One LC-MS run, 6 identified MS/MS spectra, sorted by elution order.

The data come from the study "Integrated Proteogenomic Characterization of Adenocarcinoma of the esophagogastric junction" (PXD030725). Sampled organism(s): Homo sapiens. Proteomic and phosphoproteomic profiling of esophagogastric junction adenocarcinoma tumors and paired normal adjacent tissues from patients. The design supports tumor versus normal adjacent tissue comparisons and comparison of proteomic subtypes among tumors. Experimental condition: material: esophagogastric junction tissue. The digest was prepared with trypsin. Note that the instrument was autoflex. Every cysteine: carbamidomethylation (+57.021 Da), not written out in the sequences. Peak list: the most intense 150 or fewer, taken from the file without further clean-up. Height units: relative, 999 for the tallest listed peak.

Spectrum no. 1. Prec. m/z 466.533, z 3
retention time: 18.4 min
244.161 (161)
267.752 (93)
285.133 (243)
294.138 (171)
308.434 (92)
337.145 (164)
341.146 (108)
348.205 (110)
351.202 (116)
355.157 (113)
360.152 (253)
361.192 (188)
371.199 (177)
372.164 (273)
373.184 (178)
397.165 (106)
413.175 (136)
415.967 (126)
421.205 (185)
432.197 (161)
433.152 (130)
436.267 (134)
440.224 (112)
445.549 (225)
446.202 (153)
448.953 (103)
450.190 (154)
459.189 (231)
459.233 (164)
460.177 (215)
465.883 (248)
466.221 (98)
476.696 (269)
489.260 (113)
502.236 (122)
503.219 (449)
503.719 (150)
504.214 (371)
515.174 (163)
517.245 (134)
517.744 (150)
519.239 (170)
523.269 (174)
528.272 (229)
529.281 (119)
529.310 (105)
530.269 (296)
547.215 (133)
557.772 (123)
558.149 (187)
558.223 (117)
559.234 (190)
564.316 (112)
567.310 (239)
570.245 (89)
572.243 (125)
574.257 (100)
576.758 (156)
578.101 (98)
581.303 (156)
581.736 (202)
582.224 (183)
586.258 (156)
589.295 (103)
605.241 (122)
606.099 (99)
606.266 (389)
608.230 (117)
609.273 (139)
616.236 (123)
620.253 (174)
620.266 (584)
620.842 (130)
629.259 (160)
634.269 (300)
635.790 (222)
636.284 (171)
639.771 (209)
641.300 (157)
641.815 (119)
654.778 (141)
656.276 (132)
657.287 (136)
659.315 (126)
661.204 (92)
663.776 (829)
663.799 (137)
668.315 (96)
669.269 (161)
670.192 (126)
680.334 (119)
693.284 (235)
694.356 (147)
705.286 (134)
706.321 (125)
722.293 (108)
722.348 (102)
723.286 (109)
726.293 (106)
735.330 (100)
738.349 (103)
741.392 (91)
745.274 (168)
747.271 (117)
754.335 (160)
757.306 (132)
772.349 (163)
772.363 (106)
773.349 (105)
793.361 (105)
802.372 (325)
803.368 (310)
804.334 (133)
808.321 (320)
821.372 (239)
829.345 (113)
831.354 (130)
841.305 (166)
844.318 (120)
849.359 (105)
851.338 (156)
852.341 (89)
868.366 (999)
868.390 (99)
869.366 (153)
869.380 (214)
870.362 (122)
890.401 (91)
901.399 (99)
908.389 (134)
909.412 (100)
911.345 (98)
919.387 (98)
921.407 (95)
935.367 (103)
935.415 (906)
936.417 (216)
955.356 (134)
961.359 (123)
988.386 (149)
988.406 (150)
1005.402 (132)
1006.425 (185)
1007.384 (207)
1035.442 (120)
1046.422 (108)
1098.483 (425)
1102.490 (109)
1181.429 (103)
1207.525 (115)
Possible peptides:
1) ASSFHFDSEENK (prob. 99%)
Annotated peaks: 519.239 -> y4 | 606.266 -> y5 | 868.366 -> y7 | 503.219 -> y8 2+ | 576.758 -> y9 2+ | 620.266 -> y10 2+ | 663.776 -> y11 2+ | 851.338 -> y7-NH3 | 988.406 -> y8-NH3 | 654.778 -> y11-H2O 2+ | 503.719 -> y8 2+ isotope | 852.341 -> y7-NH3 isotope | 869.366 -> y7 isotope | 870.362 -> y7 2nd isotope

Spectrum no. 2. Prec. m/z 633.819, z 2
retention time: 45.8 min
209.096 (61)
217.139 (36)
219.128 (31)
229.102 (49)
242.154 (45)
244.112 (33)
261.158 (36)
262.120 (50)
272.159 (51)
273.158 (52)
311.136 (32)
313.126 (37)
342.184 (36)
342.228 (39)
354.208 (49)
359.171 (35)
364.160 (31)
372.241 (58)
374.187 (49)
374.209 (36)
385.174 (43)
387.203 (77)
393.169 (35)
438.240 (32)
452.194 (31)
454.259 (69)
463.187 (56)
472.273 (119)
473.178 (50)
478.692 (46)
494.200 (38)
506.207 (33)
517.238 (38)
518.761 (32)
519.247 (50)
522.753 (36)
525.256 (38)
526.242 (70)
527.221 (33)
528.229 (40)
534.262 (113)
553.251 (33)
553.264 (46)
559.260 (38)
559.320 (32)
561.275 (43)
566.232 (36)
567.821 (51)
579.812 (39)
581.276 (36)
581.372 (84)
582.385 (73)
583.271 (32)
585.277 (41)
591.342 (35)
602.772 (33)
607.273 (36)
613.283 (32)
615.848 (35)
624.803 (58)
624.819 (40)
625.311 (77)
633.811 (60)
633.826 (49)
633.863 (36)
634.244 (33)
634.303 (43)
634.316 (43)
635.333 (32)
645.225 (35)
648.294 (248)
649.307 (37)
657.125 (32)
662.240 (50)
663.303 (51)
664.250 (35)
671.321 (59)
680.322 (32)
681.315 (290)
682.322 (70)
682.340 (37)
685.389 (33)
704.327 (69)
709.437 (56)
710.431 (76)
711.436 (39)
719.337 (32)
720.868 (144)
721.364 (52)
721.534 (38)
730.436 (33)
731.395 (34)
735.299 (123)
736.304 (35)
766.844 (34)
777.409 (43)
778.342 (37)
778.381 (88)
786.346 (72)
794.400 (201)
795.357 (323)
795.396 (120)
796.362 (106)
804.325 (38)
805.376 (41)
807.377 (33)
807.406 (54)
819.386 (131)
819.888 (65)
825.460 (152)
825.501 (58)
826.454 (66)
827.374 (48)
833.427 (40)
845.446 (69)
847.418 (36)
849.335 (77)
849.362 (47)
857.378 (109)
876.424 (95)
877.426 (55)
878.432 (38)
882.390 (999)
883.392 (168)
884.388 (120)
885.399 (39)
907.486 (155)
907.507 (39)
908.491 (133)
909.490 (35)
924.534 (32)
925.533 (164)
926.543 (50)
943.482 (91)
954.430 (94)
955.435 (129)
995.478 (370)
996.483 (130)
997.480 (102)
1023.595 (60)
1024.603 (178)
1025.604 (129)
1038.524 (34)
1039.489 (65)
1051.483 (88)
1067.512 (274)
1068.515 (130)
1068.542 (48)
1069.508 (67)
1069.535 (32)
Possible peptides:
1) TGLLSFEESQR (prob. 99%)
Annotated peaks: 519.247 -> y4 | 648.294 -> y5 | 795.357 -> y6 | 882.390 -> y7 | 995.478 -> y8 | 272.159 -> b3 | 472.273 -> b5 | 454.259 -> b5-H2O | 624.803 -> parent-H2O 2+ | 633.811 -> parent 2+ | 796.362 -> y6 isotope | 883.392 -> y7 isotope | 884.388 -> y7 2nd isotope | 996.483 -> y8 isotope | 997.480 -> y8 2nd isotope

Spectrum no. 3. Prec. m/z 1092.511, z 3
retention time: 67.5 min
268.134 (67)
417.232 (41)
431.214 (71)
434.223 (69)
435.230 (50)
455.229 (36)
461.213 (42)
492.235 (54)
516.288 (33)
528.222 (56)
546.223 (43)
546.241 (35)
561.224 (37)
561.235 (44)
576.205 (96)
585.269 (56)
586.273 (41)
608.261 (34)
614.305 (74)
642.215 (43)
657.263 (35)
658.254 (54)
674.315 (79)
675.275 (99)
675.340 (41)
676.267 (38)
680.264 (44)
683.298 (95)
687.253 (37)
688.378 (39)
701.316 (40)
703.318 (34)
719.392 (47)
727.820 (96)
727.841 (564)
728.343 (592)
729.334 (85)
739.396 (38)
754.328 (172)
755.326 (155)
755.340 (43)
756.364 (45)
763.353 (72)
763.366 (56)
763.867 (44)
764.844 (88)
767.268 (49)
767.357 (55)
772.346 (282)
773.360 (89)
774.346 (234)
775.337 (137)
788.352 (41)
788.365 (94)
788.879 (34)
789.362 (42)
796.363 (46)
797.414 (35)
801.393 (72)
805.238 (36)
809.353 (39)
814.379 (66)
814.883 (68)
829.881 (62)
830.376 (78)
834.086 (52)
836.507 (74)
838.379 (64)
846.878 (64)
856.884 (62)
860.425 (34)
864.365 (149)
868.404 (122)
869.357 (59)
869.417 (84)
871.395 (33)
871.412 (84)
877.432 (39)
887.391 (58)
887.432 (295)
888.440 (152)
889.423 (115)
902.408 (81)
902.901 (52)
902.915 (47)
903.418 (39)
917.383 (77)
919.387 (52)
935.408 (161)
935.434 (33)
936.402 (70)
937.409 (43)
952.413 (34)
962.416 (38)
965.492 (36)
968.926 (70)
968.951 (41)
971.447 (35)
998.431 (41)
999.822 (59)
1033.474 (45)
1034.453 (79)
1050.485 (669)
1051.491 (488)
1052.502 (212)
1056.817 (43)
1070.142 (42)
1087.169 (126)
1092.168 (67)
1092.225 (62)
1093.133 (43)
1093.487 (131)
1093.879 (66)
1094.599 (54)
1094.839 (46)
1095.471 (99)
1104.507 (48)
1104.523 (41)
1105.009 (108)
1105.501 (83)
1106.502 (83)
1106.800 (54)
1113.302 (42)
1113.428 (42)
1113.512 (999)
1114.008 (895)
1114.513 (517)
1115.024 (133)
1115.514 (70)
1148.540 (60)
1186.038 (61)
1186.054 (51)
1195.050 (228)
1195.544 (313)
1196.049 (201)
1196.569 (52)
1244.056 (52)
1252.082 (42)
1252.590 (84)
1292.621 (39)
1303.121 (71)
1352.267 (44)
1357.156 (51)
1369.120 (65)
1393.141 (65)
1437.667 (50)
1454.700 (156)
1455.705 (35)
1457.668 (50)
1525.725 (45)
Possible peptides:
1) VNCTAEVLYPSTGQETAPEVNFTFEGETGK (prob. 90%)
Annotated peaks: 434.223 -> y4 | 767.357 -> y7 | 868.404 -> y8 | 1454.700 -> y13 | 727.841 -> y13 2+ | 1525.725 -> y14 | 763.366 -> y14 2+ | 1113.512 -> y21 2+ | 1195.050 -> y22 2+ | 546.241 -> b5 | 675.275 -> b6 | 774.346 -> b7 | 887.432 -> b8 | 1050.485 -> b9 | 998.431 -> y9-NH3 | 1437.667 -> y13-NH3 | 962.416 -> y18-NH3 2+ | 1104.507 -> y21-H2O 2+ | 1105.009 -> y21-NH3 2+ | 1186.038 -> y22-H2O 2+ | 1292.621 -> y24-NH3 2+ | 1357.156 -> y25-NH3 2+ | 528.222 -> b5-H2O | 657.263 -> b6-H2O | 658.254 -> b6-NH3 | 1033.474 -> b9-NH3 | 728.343 -> y13 2+ isotope | 763.867 -> y14 2+ isotope | 888.440 -> b8 isotope | 1051.491 -> b9 isotope | 1052.502 -> b9 2nd isotope | 1114.008 -> y21 2+ isotope | 1114.513 -> y21 2+ 2nd isotope | 1115.024 -> y21 2+ 3rd isotope | 1195.544 -> y22 2+ isotope | 1196.049 -> y22 2+ 2nd isotope | 1455.705 -> y13 isotope

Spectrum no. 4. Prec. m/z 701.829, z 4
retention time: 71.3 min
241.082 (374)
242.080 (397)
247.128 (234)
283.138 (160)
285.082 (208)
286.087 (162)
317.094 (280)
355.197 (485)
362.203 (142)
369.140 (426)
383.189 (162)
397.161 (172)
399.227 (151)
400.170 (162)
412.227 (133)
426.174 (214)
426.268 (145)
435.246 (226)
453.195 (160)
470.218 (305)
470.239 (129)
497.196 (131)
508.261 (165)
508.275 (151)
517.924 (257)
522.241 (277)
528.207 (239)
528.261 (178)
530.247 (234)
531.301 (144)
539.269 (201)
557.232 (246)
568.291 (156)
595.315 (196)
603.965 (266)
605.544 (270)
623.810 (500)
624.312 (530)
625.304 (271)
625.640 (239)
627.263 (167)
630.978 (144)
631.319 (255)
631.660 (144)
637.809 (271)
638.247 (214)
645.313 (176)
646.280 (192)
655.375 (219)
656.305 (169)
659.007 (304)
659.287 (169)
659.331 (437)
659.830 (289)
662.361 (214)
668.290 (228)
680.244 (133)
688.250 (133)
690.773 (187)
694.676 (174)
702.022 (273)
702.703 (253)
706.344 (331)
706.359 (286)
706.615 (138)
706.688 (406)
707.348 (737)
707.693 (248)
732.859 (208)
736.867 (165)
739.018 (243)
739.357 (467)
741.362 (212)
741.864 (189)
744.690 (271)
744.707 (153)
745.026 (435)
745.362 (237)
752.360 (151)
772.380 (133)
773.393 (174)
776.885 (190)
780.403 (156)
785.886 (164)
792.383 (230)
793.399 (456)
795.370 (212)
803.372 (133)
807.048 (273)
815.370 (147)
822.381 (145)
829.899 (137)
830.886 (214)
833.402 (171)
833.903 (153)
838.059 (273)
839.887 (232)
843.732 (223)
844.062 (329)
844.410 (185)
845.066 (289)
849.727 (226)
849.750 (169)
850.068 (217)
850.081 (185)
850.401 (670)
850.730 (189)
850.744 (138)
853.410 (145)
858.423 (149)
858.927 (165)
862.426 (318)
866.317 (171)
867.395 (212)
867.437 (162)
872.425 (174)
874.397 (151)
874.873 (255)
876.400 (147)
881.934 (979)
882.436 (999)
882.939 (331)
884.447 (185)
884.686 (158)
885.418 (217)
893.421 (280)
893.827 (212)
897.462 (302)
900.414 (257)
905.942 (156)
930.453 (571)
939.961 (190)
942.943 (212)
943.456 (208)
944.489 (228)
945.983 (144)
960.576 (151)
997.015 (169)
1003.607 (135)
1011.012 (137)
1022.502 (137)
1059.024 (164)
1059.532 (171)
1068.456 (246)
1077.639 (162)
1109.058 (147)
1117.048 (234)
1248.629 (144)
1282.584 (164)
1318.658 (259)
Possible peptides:
1) EQEWDPEKPNAYAGIFHFHFWR (prob. 99%)
Annotated peaks: 508.261 -> y3 | 645.313 -> y4 | 792.383 -> y5 | 595.315 -> y8 2+ | 623.810 -> y9 2+ | 659.331 -> y10 2+ | 517.924 -> y12 3+ | 833.402 -> y13 2+ | 881.934 -> y14 2+ | 945.983 -> y15 2+ | 630.978 -> y15 3+ | 1059.024 -> y17 2+ | 706.359 -> y17 3+ | 744.690 -> y18 3+ | 849.727 -> y20 3+ | 688.250 -> b5 | 627.263 -> b10 2+ | 815.370 -> b20 3+ | 530.247 -> y7-NH3 2+ | 241.082 -> b2-NH3 | 369.140 -> b3-H2O | 624.312 -> y9 2+ isotope | 659.830 -> y10 2+ isotope | 706.688 -> y17 3+ isotope | 745.026 -> y18 3+ isotope | 745.362 -> y18 3+ 2nd isotope | 833.903 -> y13 2+ isotope | 850.068 -> y20 3+ isotope | 882.436 -> y14 2+ isotope | 882.939 -> y14 2+ 2nd isotope | 1059.532 -> y17 2+ isotope

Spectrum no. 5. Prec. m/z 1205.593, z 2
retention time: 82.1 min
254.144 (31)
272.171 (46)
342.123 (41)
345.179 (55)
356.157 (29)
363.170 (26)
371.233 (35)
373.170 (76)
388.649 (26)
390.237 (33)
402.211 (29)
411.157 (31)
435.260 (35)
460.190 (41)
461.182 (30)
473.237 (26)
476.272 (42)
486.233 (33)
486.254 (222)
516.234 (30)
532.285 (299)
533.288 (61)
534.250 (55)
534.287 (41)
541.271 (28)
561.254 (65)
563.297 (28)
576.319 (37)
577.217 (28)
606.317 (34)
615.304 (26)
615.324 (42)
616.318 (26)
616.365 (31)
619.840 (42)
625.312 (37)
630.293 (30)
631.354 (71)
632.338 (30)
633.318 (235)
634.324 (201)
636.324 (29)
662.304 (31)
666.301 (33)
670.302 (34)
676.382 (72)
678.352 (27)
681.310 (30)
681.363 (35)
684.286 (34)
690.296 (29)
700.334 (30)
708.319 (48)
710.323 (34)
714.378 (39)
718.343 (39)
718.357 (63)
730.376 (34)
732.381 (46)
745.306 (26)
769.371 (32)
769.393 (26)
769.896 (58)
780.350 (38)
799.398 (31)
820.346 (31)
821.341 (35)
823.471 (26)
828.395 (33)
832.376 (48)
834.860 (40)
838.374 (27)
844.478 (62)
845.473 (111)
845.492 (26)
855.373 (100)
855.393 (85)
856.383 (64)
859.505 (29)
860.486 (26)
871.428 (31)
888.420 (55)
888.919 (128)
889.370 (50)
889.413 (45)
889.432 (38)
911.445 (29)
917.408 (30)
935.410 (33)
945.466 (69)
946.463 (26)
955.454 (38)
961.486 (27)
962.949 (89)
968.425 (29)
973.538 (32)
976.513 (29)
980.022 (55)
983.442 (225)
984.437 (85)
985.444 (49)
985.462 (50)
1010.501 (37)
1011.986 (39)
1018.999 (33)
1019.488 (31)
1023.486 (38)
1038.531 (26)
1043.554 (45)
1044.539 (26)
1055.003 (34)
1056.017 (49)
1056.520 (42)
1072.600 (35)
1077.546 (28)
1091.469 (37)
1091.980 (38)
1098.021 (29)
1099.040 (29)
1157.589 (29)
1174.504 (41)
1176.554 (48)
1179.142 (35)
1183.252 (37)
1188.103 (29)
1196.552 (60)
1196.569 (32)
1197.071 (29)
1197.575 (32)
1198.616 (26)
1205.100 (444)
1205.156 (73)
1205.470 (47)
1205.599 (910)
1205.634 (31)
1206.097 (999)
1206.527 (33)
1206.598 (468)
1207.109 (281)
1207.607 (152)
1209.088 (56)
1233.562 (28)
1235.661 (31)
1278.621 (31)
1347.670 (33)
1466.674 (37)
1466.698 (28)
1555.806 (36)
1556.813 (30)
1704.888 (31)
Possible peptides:
1) LWCTFFQPQMVQPALESSLK (prob. 90%)
Annotated peaks: 563.297 -> y5 | 676.382 -> y6 | 844.478 -> y8 | 714.378 -> y13 2+ | 1555.806 -> y14 | 1056.017 -> y18 2+ | 561.254 -> b4 | 708.319 -> b5 | 855.393 -> b6 | 983.442 -> b7 | 769.393 -> y14-H2O 2+ | 769.896 -> y14-NH3 2+ | 690.296 -> b5-H2O | 272.171 -> a2 | 955.454 -> a7 | 1205.599 -> parent 2+ | 984.437 -> b7 isotope | 985.444 -> b7 2nd isotope | 1056.520 -> y18 2+ isotope | 1206.097 -> parent 2+ isotope | 1206.598 -> parent 2+ 2nd isotope | 1207.109 -> parent 2+ 3rd isotope | 1556.813 -> y14 isotope
Probably co-isolated: DVSALFPDVVNCMQTDNLELK (2+), giving 373.170 -> b4 | 486.254 -> b5 | 616.365 -> y5 | 730.376 -> b7 | 1157.589 -> b11

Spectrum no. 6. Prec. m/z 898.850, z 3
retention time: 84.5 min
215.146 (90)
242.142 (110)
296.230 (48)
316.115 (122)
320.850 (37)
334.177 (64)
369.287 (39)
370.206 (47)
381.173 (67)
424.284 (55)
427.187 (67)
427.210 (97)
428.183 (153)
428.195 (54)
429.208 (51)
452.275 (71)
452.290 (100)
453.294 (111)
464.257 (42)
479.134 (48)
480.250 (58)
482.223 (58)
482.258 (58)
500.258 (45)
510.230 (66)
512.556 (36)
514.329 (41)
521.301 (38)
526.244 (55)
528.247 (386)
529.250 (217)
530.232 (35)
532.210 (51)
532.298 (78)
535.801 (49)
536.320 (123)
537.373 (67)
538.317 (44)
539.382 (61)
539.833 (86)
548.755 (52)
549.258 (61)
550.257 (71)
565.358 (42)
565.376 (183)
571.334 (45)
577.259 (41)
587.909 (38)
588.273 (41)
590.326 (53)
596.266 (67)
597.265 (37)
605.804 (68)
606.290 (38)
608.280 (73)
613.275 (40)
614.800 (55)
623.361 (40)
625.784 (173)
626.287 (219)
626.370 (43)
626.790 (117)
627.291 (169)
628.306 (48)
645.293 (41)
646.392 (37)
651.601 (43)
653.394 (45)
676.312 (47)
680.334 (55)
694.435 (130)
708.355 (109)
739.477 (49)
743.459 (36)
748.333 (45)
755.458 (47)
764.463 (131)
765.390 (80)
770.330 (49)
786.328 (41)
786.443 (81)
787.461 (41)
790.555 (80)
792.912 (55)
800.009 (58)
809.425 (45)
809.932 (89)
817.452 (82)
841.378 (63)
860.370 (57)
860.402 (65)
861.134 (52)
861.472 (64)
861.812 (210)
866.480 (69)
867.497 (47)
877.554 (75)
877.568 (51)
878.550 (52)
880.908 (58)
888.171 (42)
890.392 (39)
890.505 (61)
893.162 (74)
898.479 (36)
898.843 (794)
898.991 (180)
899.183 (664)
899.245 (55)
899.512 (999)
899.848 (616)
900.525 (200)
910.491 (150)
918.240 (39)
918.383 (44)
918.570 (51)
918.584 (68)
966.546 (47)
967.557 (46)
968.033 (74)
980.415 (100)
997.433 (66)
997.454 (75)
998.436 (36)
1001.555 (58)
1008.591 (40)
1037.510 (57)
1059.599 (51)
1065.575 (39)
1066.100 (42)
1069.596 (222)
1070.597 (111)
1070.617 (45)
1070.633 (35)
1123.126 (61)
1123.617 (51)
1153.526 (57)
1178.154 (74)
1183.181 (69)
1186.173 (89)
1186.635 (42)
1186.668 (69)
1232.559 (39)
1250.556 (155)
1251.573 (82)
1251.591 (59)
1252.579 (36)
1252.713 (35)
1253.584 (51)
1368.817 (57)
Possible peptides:
1) LPIQLQALSLPLVVIVHGNQDNNAK (prob. 90%)
Annotated peaks: 860.370 -> y8 | 997.454 -> y9 | 548.755 -> y10 2+ | 809.425 -> y15 2+ | 1001.555 -> y19 2+ | 1065.575 -> y20 2+ | 1186.173 -> y22 2+ | 452.290 -> b4 | 565.376 -> b5 | 764.463 -> b7 | 877.554 -> b8 | 429.208 -> y4-NH3 | 786.328 -> y7-NH3 | 980.415 -> y9-NH3 | 296.230 -> a3 | 537.373 -> a5 | 893.162 -> parent-NH3 3+ | 898.843 -> parent 3+ | 549.258 -> y10 2+ isotope | 878.550 -> b8 isotope | 899.183 -> parent 3+ isotope | 899.512 -> parent 3+ 2nd isotope | 899.848 -> parent 3+ 3rd isotope | 1186.668 -> y22 2+ isotope